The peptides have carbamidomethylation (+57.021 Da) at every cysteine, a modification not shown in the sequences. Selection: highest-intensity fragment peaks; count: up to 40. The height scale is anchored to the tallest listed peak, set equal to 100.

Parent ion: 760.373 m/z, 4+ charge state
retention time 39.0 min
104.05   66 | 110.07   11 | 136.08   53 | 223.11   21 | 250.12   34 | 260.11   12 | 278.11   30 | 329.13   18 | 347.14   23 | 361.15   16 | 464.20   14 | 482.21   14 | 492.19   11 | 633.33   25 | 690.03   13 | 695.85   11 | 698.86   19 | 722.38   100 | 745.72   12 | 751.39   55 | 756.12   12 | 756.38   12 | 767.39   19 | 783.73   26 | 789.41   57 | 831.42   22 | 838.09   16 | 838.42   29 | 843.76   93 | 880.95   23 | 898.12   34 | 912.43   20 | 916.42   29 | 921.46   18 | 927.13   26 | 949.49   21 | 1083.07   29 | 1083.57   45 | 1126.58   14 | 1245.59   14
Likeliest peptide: AGMSYYNSPGLHVQHMGTSHGITRPSPR, 90%
Mods: none
Formula: C130H200N42O39S2
Calculated mass: 3037.4399 Da
Protein: Coiled-coil domain-containing protein 6 (CCDC6, Q16204)
Position in protein: 388-415
Species: Homo sapiens
Measured neutral mass: 3037.463 Da
Stretches of unproven order: A1-M3, G10-L11, M16-R28
Fragment annotation:
722.38  y(20)³⁺
843.76  y(23)³⁺
104.05  immonium M
789.41  y(22)³⁺
751.39  y(21)³⁺
136.08  immonium Y
1083.57  y(20)²⁺ iso1
898.12  y(24)³⁺
250.12  int(YN-CO)
278.11  int(YN)
1083.07  y(20)²⁺
927.13  y(25)³⁺
880.95  y(16)²⁺
347.14  b(4)
831.42  y(15)²⁺
949.49  y(17)²⁺
767.39  y(14)²⁺
698.86  y(13)²⁺
329.13  b(4)-H2O
1126.58  y(21)²⁺
690.03  y(19)³⁺
260.11  b(3)
756.12  prec-NH3⁴⁺
110.07  immonium H
492.19  b(5)-H2O

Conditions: The sample was taken from Homo sapiens. The sample: extract: whole proteome; method: triplex SILAC (light/medium/heavy), basic reversed-phase fractionation, Q Exactive; silac mix: light DMSO, medium lenalidomide 1 uM, heavy lenalidomide 10 uM; fraction: 16. Proteins were subjected to digestion with trypsin. Fragmentation used: HCD.